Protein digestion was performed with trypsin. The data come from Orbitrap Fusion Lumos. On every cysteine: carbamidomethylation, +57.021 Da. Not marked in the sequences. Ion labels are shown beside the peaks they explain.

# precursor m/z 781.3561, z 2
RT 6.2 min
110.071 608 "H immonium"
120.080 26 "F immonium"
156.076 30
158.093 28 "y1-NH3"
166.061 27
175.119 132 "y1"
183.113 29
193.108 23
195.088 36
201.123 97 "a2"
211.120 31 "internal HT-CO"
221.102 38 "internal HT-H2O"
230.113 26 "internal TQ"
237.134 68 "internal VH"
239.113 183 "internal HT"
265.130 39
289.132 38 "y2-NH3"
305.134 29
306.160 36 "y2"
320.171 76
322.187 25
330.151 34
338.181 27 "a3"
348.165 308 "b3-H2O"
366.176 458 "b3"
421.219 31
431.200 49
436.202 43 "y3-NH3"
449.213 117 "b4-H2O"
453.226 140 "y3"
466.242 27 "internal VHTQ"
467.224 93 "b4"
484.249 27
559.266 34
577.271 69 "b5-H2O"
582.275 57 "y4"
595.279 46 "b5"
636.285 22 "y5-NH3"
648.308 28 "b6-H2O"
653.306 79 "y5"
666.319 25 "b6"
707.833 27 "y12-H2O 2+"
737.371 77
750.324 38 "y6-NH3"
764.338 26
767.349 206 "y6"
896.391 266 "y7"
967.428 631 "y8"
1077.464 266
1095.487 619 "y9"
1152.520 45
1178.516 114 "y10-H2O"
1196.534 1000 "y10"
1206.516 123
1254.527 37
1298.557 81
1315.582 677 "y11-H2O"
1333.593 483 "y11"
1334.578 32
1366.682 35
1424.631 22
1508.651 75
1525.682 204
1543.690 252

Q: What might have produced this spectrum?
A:
* EVHTQAENAEFMR (confident)